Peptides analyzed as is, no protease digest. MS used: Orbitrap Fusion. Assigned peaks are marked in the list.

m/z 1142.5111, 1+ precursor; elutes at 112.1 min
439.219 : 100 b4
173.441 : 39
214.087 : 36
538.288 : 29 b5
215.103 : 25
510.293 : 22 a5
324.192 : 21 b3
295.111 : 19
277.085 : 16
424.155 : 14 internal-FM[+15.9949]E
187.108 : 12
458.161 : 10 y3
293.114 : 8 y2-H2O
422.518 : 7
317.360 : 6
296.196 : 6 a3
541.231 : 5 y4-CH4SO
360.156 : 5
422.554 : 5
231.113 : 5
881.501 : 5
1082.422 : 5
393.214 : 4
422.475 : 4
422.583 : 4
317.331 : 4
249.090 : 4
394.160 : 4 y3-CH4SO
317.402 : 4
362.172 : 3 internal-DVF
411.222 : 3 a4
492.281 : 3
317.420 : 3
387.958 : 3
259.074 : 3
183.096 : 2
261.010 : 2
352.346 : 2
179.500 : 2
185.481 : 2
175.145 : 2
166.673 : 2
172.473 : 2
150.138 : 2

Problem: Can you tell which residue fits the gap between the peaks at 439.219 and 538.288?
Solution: The gap is 99.069, which matches valine (V), residue mass 99.068.

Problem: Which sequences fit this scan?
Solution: [-17.0265]-QIVDVFM[+15.9949]EY (confidence 95%)

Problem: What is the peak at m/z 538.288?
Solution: The peak at m/z 538.288 comes from b5, that is, the first 5 residues (QIVDV), charge 1+.